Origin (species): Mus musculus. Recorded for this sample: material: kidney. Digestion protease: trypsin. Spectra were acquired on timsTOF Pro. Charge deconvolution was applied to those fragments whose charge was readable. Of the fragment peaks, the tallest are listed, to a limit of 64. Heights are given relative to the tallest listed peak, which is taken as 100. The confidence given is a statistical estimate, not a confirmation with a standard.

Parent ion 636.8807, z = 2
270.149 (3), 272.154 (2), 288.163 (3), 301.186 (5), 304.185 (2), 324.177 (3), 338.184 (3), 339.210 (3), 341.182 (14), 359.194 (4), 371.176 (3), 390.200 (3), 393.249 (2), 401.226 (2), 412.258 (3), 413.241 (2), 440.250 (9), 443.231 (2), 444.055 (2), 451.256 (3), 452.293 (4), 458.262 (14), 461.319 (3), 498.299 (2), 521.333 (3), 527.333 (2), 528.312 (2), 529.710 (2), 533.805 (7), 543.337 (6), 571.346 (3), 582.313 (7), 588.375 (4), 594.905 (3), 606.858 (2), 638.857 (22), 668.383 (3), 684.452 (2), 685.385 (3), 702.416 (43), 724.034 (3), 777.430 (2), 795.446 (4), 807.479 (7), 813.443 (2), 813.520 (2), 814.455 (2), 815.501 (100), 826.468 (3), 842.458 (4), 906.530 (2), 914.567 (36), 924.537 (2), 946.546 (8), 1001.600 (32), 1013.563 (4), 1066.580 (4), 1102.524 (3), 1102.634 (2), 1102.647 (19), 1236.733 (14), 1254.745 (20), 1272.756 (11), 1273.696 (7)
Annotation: {"588.38": "y4", "702.42": "y5", "815.50": "y6", "914.57": "y7", "1001.60": "y8", "1102.65": "y9", "359.19": "b4", "458.26": "b5", "571.35": "b6", "685.39": "b7", "813.44": "b8", "1013.56": "b9", "341.18": "b4-H2O", "440.25": "b5-H2O", "1272.76": "parent"}
Matches:
1) GLTSVINQK[+72.0211]LK [75%]
2) GLTSVINQKLK[+72.0211] [10%]
The peaks do not settle the modification site.
From protein: L-lactate dehydrogenase B chain (Ldhb, P16125)
Observed mass: 1271.747 Da